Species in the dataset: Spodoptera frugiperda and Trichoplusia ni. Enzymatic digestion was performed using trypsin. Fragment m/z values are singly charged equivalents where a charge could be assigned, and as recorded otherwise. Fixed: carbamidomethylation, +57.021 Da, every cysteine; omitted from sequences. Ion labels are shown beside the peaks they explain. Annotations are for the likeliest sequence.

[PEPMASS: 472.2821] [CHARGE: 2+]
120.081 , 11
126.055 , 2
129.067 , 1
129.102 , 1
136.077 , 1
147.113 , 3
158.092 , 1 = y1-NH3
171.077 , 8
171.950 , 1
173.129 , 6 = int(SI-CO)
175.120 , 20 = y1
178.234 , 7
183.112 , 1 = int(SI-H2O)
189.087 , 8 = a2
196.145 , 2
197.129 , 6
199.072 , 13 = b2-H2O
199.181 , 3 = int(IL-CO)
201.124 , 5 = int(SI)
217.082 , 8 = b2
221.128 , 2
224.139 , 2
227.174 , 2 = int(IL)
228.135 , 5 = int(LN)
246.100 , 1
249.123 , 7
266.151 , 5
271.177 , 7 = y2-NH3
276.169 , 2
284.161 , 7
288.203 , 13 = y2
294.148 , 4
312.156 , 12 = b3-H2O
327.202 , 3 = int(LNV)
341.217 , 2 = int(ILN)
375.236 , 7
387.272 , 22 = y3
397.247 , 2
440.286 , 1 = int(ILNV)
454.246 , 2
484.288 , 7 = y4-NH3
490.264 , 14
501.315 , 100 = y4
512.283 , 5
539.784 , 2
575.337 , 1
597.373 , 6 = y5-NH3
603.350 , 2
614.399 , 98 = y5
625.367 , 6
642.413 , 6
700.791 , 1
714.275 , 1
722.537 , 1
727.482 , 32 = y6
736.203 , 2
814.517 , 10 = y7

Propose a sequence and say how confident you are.
ESILNVIR
Probability: 99%
Other candidates: none

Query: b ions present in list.
b2.

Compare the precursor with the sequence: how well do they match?
The mass error is -0.2 ppm, as the calculated m/z is 472.2822.